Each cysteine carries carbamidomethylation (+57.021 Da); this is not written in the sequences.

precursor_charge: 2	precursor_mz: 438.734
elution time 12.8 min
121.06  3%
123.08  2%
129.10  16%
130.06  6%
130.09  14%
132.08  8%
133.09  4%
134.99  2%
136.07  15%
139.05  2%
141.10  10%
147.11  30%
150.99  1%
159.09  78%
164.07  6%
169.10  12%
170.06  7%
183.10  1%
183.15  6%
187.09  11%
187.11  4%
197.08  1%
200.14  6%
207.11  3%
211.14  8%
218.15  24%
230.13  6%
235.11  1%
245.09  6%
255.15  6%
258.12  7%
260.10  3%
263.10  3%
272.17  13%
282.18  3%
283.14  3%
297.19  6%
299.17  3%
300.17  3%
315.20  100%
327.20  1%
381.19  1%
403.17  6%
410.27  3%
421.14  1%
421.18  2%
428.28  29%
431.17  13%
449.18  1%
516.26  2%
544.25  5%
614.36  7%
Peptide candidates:
  (fo)-YAWLPAK - high
Modifications: formylation on the N-terminus
Molecular formula: C44H61N9O10
Intensity explained: 85%
Cleavages seen: 5 of 6
Observed mass: 875.453 Da
Stretches of unproven order: Y1-A2
Fragment matches: 147.11: y(1) | 218.15: y(2) | 315.20: y(3) | 428.28: y(4) | 614.36: y(5) | 263.10: b(2) | 449.18: b(3) | 129.10: y(1)-H2O | 130.09: y(1)-NH3 | 200.14: y(2)-H2O | 297.19: y(3)-H2O | 410.27: y(4)-H2O | 299.17: y(5)-NH3++ | 245.09: b(2)-H2O | 431.17: b(3)-H2O | 544.25: b(4)-H2O | 164.07: a(1) | 235.11: a(2) | 421.18: a(3) | 141.10: PA-CO internal | 169.10: PA internal | 183.15: LP-CO internal | 211.14: LP internal | 230.13: AW-CO internal | 258.12: AW internal | 272.17: WL-CO internal | 282.18: LPA internal | 300.17: WL internal | 136.07: immonium Y | 159.09: immonium W

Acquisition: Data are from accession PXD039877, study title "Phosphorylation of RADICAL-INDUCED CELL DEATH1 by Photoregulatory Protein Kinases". Sample source (organism): Arabidopsis thaliana. Experimental condition: material: recombinant GST-RCD1 protein; treatment: in vitro kinase assay with GST-PPK2; extract: TiO2 phosphopeptide enrichment. Cleaved with trypsin. MS instrument: Q Exactive HF | fragmentation: HCD.